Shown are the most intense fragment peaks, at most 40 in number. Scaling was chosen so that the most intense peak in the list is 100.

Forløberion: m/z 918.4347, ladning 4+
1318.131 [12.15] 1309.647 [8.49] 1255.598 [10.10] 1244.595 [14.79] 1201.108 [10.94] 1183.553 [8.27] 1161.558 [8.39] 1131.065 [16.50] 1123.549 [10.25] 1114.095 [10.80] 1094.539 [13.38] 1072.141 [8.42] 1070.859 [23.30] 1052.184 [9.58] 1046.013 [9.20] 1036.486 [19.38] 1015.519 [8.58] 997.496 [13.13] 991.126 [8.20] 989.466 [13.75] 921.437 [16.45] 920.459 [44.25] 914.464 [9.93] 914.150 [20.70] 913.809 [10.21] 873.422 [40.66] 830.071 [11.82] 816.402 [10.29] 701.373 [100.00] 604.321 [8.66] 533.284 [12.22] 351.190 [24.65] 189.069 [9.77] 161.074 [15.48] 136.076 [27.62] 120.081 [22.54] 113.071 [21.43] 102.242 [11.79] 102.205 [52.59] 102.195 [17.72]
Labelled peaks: y4 = 533.284; y5 = 604.321; y6 = 701.373; y6++ = 351.190; y7 = 816.402; y8 = 873.422; y9 = 1036.486; y10 = 1183.553; y17++ = 989.466; y18++ = 1046.013; y20++ = 1131.065; y27+++ = 997.496; y29+++ = 1070.859; y30+++ = 1094.539; y31+++ = 1123.549; y32+++ = 1161.558; b2 = 189.069; b24++ = 1244.595; b24+++ = 830.071; b25++ = 1318.131; a2 = 161.074; F immonium = 120.081; Y immonium = 136.076
Likeliest peptide: GMNSAGYGMGKDQLGLIHDRDTVAFYGDPAWTAR, strong
Molecular formula: C160H240N46O50S2
Monoisotopic mass: 3669.7093 Da
Mass error: +0.1 ppm
Bond coverage: 15 of 33
Protein: Peptidase M16 domain protein (Amuc_0576, B2UPD6)
Protein positions: 1320-1353
Taxon: Akkermansia muciniphila
Stretches of unproven order: G1-M2, G6-Y7, G8-L14, G15-L16, H18-A24, W31-R34

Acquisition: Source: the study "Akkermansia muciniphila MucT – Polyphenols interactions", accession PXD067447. The sample originates from Akkermansia muciniphila ATCC BAA-835. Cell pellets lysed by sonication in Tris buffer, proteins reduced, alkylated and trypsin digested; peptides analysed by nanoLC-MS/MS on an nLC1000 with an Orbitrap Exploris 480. Sample details: strain: MucT (ATCC BAA-835); material: cells; medium: basal medium; treatment: vehicle control; time: 21 h. Protease: trypsin. Fragment spectra were generated by HCD and measured on Orbitrap Exploris 480.